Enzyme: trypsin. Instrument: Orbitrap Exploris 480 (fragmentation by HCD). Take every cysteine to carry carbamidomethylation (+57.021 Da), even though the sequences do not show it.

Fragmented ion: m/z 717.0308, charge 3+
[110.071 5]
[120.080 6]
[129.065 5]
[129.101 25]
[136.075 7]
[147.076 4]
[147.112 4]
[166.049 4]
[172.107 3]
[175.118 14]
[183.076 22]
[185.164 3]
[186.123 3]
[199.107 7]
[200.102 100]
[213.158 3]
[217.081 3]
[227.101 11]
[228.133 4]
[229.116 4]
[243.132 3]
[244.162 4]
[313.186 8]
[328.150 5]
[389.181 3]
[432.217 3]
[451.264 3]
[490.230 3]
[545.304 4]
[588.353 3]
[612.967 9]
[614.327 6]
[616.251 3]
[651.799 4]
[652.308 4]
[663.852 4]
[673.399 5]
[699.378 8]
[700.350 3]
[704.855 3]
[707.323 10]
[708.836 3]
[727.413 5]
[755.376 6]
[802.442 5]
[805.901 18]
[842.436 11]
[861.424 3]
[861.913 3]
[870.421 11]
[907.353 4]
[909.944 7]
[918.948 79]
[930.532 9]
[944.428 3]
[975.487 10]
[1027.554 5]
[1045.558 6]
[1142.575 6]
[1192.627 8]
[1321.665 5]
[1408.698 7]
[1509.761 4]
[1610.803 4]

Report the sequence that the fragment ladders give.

The precursor ion at m/z 717.0308 carries charge 3+, so its neutral mass is 2148.071 Da.

Start at 19.018 (water plus a proton) and follow the y series from the C-terminus:
y1 175.118: +156.100 = R
y3 432.217: +257.099 = a gap that fits A + W, or C(+57.02) + P, or E + Q (order open)
y4 545.304: +113.087 = L/I
y5 673.399: +128.095 = K
y6 802.442: +129.043 = E
y7 930.532: +128.090 = K
y8 1045.558: +115.026 = D
y9 1192.627: +147.069 = F
y10 1321.665: +129.038 = E
y11 1408.698: +87.033 = S
y12 1509.761: +101.063 = T
y13 1610.803: +101.042 = T
MH+ minus the last y ion: 538.27 = an open gap

b-ion ladder, read starting at the N-terminus, from a single proton (1.007):
b2 200.102: +199.095 = a gap that fits A + Q (order open)
b3 313.186: +113.084 = L/I

From b 313.186, y 1610.803 and the neutral mass: 226.10 = a gap that fits E + P (order open)

These steps get as far as (199.095 Da)L(226.10 Da)TTSEFDKEKL(257.099 Da)R, leaving the gaps open. I and L are not distinguished.

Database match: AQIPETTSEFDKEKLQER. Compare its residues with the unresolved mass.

AQ weighs 199.096, for the gap of 199.095.
PE weighs 226.095, for the gap of 226.10.
QE weighs 257.101, for the gap of 257.099.
Total: 2148.070 Da calculated, 2148.071 Da from the precursor.

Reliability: firm, 99%
Ions assigned: 175.118 y1 +R; 432.217 y3 +QE; 545.304 y4 +L; 673.399 y5 +K; 802.442 y6 +E; 930.532 y7 +K; 1045.558 y8 +D; 1192.627 y9 +F; 1321.665 y10 +E; 1408.698 y11 +S; 704.855 y11^2+; 1509.761 y12 +T; 755.376 y12^2+; 1610.803 y13 +T; 805.901 y13^2+; 870.421 y14^2+ +E; 918.948 y15^2+ +P; 612.967 y15^3+; 975.487 y16^2+ +I; 200.102 b2 +AQ; 313.186 b3 +I; 1027.554 y8-18; 861.424 y14-18^2+; 861.913 y14-17^2+; 909.944 y15-18^2+; 183.076 b2-17; 172.107 a2; 199.107 int(PE-28); 217.081 int(SE); 227.101 int(PE); 328.150 int(PET); 120.080 imm F